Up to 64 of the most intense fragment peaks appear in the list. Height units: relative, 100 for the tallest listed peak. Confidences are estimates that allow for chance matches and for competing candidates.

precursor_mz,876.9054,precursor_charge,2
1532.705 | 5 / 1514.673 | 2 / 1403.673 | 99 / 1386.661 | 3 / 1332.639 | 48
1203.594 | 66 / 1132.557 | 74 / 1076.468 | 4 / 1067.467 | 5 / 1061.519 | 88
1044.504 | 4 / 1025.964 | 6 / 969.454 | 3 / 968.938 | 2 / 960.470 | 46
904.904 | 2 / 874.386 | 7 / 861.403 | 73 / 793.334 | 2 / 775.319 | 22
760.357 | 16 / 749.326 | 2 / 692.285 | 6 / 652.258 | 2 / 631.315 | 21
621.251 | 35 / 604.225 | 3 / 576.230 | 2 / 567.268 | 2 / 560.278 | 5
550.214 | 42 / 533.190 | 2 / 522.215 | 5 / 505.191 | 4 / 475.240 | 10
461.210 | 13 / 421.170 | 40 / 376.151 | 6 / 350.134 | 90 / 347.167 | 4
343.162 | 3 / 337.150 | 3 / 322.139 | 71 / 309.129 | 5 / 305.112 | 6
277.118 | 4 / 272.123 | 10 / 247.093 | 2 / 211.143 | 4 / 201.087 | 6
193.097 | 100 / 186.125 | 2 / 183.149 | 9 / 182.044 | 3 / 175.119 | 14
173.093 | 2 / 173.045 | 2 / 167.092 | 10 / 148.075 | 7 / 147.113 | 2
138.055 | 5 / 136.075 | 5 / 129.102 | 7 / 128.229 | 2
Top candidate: [Carbamidomethyl]-YEAEAATVTEAVNGDR, moderate, 70%; or YE[Carbamidomethyl]AEAATVTEAVNGDR, very weak, 20%
Observed mass: 1751.796 Da
Fragment ions, taking the likeliest candidate: 193.097 -> a1, 1403.673 -> y14, 350.134 -> b2, 1061.519 -> y10, 1132.557 -> y11, 861.403 -> y8, 322.139 -> a2, 1203.594 -> y12, 1332.639 -> y13, 960.470 -> y9, 550.214 -> b4, 421.170 -> b3, 621.251 -> b5, 775.319 -> b7-H2O, 631.315 -> y6, 760.357 -> y7, 175.119 -> y1, 461.210 -> y4, 272.123 -> AEA internal, 874.386 -> b8-H2O, 692.285 -> b6, 201.087 -> EA internal, 136.075 -> Y immonium, 1532.705 -> y15, 522.215 -> a4, 560.278 -> y5, 347.167 -> y3, 343.162 -> AEAA internal, 793.334 -> b7, 173.093 -> AT internal

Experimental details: Source species: Flavobacterium johnsoniae. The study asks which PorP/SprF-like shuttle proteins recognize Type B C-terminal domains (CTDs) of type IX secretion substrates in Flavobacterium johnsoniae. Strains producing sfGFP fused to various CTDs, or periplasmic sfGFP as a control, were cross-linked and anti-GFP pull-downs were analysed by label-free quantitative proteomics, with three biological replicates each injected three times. The sample: strain: CJ1827 (streptomycin-resistant derivative of ATCC 17061); material: cell lysate; medium: Casitone Yeast Extract (CYE); extract: anti-GFP co-immunoprecipitation after DSSO cross-linking. For digestion, trypsin was used. Tandem mass spectra were obtained on Q Exactive Plus. Peaks come from MaxQuant's processed lists, in which most multiply charged fragments are given as 1+.